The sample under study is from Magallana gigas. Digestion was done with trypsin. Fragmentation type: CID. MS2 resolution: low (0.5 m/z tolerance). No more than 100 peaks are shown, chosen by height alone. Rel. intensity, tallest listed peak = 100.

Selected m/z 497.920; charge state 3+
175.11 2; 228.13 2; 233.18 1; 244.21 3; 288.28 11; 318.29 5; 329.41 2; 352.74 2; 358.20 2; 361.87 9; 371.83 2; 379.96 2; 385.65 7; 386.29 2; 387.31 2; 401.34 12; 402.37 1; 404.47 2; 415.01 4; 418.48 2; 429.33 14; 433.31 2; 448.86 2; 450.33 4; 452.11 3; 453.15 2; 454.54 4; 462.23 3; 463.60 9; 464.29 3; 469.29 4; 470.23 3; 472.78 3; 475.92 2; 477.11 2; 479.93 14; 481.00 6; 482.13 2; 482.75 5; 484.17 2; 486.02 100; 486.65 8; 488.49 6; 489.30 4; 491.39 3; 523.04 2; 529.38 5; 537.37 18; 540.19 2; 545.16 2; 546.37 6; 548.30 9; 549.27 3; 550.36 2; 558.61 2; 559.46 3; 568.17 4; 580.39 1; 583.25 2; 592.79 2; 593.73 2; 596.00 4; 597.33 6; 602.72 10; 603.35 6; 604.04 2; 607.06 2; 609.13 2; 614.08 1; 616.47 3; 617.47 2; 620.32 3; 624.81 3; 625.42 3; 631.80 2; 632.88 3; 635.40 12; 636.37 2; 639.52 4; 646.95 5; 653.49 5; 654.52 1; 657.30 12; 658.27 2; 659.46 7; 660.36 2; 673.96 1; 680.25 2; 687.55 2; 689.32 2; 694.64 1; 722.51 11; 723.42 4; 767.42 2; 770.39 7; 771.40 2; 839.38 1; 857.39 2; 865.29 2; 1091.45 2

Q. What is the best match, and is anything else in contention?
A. MGLVMDGWNSLIR, probability 0.99

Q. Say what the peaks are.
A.
288.28 y2
488.49 y4
596.00 y10²⁺
401.34 y3 or b4
537.37 b10-H2O²⁺ or y9-H2O²⁺
602.72 b11²⁺ or y5

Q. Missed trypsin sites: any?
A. The peptide contains none.

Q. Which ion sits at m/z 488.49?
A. m/z 488.49 is assigned as y4, that is, the last 4 residues (SLIR), charge 1+.